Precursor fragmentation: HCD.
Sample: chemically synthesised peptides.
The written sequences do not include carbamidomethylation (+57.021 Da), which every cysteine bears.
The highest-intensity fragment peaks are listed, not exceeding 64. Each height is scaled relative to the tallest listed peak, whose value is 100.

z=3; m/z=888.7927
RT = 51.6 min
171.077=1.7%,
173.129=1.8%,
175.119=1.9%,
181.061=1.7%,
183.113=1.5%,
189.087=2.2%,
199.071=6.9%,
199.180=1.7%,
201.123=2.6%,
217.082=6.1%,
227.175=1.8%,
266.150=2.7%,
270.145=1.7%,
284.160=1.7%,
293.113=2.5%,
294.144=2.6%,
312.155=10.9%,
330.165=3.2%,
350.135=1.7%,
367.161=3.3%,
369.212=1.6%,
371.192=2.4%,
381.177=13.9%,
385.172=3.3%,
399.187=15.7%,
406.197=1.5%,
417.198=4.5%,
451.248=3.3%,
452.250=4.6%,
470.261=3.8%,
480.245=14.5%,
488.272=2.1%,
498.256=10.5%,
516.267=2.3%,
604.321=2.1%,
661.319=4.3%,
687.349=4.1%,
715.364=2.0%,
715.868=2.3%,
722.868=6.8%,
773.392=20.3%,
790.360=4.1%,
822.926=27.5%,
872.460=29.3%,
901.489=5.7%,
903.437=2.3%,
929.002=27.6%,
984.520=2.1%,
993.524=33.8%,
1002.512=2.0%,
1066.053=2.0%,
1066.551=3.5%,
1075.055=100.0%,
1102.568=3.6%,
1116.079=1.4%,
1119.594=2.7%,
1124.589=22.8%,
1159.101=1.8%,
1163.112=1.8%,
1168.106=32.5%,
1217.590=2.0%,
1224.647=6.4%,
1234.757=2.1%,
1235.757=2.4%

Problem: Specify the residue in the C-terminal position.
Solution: Arginine (R).

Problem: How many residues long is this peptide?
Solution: 25 residues in total.

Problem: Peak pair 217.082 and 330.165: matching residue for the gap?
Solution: Observed difference: 113.083. Matching residue: leucine or isoleucine (L/I). Residue mass: 113.084.

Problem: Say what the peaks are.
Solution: int. SL-CO = 173.129, y1 = 175.119, int. SL-H2O = 183.113, a2 = 189.087, b2-H2O = 199.071, int. SL = 201.123, b2 = 217.082, int. YE = 293.113, b3-H2O = 312.155, b3 = 330.165, b4-H2O = 399.187, int. YEL = 406.197, b4 = 417.198, y8++ = 451.248, a5 = 488.272, b5-H2O = 498.256, b5 = 516.267, y5 = 604.321, b6-H2O = 661.319, y13++ = 687.349, y14++ = 722.868, y15++ = 773.392, b7-H2O = 790.360, y16++ = 822.926, y17++ = 872.460, y8 = 901.489, y18++ = 929.002, y19-H2O++ = 984.520, y19++ = 993.524, b9-H2O = 1002.512, y20-H2O++ = 1066.053, y20-NH3++ = 1066.551, y20++ = 1075.055, y11 = 1102.568, y21-NH3++ = 1116.079, b10 = 1119.594, y21++ = 1124.589, y22-H2O++ = 1159.101, y22++ = 1168.106, y12 = 1217.590, y23++ = 1224.647

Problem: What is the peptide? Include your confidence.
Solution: ESLSVYELVVTARDGGSPSLWATAR, very strong

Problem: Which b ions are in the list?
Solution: b2, b3, b4, b5 and b10.

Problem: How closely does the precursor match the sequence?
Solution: The calculated m/z comes out at 888.7924, for an error of +0.3 ppm.

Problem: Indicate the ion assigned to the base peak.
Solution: The ion observed at m/z 1075.055 is y20++. It represents the last 20 residues (YELVVTARDGGSPSLWATAR), charge 2+.